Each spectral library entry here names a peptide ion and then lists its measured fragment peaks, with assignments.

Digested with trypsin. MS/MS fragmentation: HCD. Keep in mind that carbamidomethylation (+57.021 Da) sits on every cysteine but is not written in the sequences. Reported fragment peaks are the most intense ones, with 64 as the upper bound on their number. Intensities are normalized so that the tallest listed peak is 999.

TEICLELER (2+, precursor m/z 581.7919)
140.070 91
141.065 15
141.102 14
147.113 34
157.133 16
158.093 22 y1-NH3
159.076 25
159.091 14
168.065 78
169.096 13
170.044 28
173.128 34
175.119 268 y1
183.113 16
185.093 60
185.165 22
187.070 16
197.129 18
199.181 32
201.123 33
203.085 30
203.102 632 a2
209.140 13
213.086 18 b2-H2O
215.139 76 internal EI-CO
226.030 15
231.079 13
231.097 845 b2
231.120 32
240.845 13
243.133 31 internal EI
246.127 101 internal IC-CO
257.095 22
274.122 126 internal IC
296.197 27
304.161 35 y2
344.184 55 b3
387.204 16 internal ICL
403.166 83 internal EIC
410.208 23 y6 2+
410.710 36
417.249 142 y3
432.192 17
516.250 35 internal EICL
528.280 27 y4-H2O
546.287 275 y4
659.372 527 y5
728.389 23
802.384 29
819.402 999 y6
881.141 20
899.481 23
913.439 31
932.486 739 y7
936.449 22
951.472 25
960.504 23
999.869 21
How sure: 0.99

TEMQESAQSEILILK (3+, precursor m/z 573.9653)
143.118 135
147.113 481 y1
159.091 161
169.133 147
173.128 133
175.086 251
175.119 216
185.165 202
187.107 183
199.180 192
200.140 151
201.123 446
203.102 475 a2
207.113 411
215.138 130
216.122 163
217.082 195
217.136 763
227.175 203
229.117 184
231.098 719 b2
243.133 159
245.130 127
249.159 392
258.106 142
260.107 162
260.197 513 y2
277.156 193
286.140 513
289.162 145
306.159 194
330.165 163 internal SEI
362.136 242 b3
373.280 384 y3
377.198 167
389.151 126
441.199 137
443.249 164 internal SEIL
458.257 141
486.363 422 y4
490.196 191 b4
501.310 136
529.338 156
539.333 148
583.265 138
599.453 422 y5
648.348 172
660.369 189
688.256 174 b6-H2O
699.380 696
700.375 135
706.269 128 b6
728.487 182 y6
731.446 141
757.450 146
763.373 999
773.461 180
798.444 581
815.516 744 y7
862.444 487
870.529 249
902.489 770
1487.216 157
1588.827 166
How sure: 0.99

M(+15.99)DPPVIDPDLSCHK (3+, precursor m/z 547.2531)
147.113 248 y1
153.065 136
155.081 242
157.133 177
169.134 320
171.113 126
185.092 192
191.084 124
197.128 336
199.071 250 b2-CH4SO
201.123 107
213.087 418
217.064 426
217.081 77
229.118 185
245.058 69 b2-H2O
258.144 110
263.070 409 b2
266.160 160 y2-H2O
266.186 233
284.173 252 y2
294.181 574 internal PPV
296.125 141 b3-CH4SO
310.213 132 internal PVI
360.124 173 b3
379.271 68
407.265 178 internal PPVI
419.696 125 y7-H2O 2+
425.239 281 internal PVID
428.703 831 y7 2+
433.756 126
444.202 203 y3
448.242 185
456.234 894
457.176 123 b4
486.214 63 y8 2+
492.245 215 b5-CH4SO
522.293 809 internal PPVID
528.246 201 a5
531.236 503 y4
556.241 446 b5
626.424 120
640.820 161 y11 2+
644.317 503 y5
669.329 125 b6
689.342 366 y12 2+
710.291 60 internal PDLSCH
713.360 401
720.356 63 b7-CH4SO
728.309 123
734.374 217
759.346 393 y6
804.411 247
805.418 263
814.409 556
824.396 121
838.388 113 y7-H2O
856.397 999 y7
911.456 321
938.564 393
971.422 272 y8
1084.522 232 y9
1085.512 167
1280.629 118 y11
How sure: 0.99

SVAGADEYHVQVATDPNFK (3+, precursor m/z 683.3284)
147.112 86 y1
157.133 24
159.113 999 a2
175.119 26
185.128 45
187.108 329 b2
187.143 52
212.102 123 internal PN
214.120 25
215.138 27
237.135 31 internal HV
239.096 32
242.152 23
243.095 87
243.133 24
244.095 23 internal GAD
256.162 21
258.144 34 b3
294.181 123 y2
302.058 22
313.189 22
340.147 299
354.127 28
359.172 39 internal PNF
389.240 26
408.227 33 y3
451.178 31
481.140 41
487.263 29
488.253 82 y4-NH3
505.276 612 y4
510.536 29
525.161 28
628.322 32 y11 2+
646.327 45
674.787 37
721.352 31 y6
722.346 30
744.300 132
747.372 77
751.369 83
792.383 122 y7
815.364 26
820.467 23
832.412 48
843.369 88
891.469 30 y8
895.926 93 y16 2+
896.412 143
931.443 140 y17 2+
965.461 112
971.423 122
1001.487 29 y9-H2O
1002.489 29 y9-NH3
1019.528 110 y9
1020.517 44
1070.487 36
1087.531 29
1118.591 107 y10
1255.650 38 y11
1286.564 32
1357.622 141
1358.594 98
1623.436 32
How sure: 0.99

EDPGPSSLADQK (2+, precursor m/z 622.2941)
147.112 177 y1
155.082 311
169.097 67
172.107 96
175.119 514
182.092 68
183.076 86
199.071 70
200.101 66
217.081 75 a2
225.097 294
226.118 156
227.065 148 b2-H2O
230.114 71
243.108 184
249.159 96
257.159 177 y2-H2O
258.145 328 y2-NH3
271.175 251
275.170 209 y2
277.153 92
294.146 78
297.121 136
299.171 74
312.128 61
314.144 324
325.187 71
334.174 243
365.183 190
390.195 64 y3
396.223 80
408.147 79
423.222 470 y8 2+
425.178 214
434.239 323
451.733 184 y9 2+
461.236 71 y4
476.214 78
500.258 999 y10 2+
500.828 73
537.279 186
566.265 225
574.322 89 y5
581.320 78
586.326 71
613.320 69
625.365 489
661.352 198 y6
689.364 840
725.347 320
738.453 80
746.356 65
748.376 290 y7
802.449 61
817.409 61
845.439 565 y8
902.458 645 y9
928.449 62
963.435 209
999.512 277 y10
1000.498 68
1016.514 192
1017.546 273
1034.504 70
How sure: 0.99